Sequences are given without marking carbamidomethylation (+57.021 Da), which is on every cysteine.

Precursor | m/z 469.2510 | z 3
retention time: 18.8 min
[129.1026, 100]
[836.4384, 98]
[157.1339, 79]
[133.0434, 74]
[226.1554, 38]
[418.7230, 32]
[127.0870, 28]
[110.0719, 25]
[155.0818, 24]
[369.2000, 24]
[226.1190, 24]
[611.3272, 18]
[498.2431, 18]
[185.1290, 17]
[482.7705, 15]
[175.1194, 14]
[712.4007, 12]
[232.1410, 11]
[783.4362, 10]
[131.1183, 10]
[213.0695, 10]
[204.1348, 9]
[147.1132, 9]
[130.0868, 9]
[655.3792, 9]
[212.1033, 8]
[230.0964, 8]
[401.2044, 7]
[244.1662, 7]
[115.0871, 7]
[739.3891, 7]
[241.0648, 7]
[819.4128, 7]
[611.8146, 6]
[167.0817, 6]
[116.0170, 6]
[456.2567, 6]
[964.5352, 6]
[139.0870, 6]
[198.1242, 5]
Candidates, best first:
* ALCPKPQIEHGR: near certain, 99%
Chemical formula: C60H100N20O17S | Precursor mass error: +1.1 ppm | Intensity explained: 63% | Cleavages seen: 9 of 11 | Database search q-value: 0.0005 | Protein: Complement component 4 binding protein alpha (C4BPA, A0A3Q2HVB6) | Location: 599-610 | Species: Equus caballus | Neutral mass: 1404.731 Da | Order not fixed by the main ion series: A1-L2, C3-P4
Interpreted peaks: 110.0719 is imm(H) | 133.0434 is imm(C(cam)) | 157.1339 is a2 | 175.1194 is y1 | 185.1290 is b2 | 198.1242 is int(PQ-CO) | 226.1190 is int(PQ) | 226.1554 is int(PK) | 232.1410 is y2 | 369.2000 is y3 | 418.7230 is y7++ | 482.7705 is y8++ | 498.2431 is y4 | 611.3272 is y5 | 739.3891 is y6 | 819.4128 is y7-NH3 | 836.4384 is y7 | 964.5352 is y8

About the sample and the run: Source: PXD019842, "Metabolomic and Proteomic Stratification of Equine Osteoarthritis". Species sampled: Equus caballus. Sample conditions: material: synovial fluid; extract: native (no depletion). Protease used: trypsin. The peptides were measured on Q Exactive.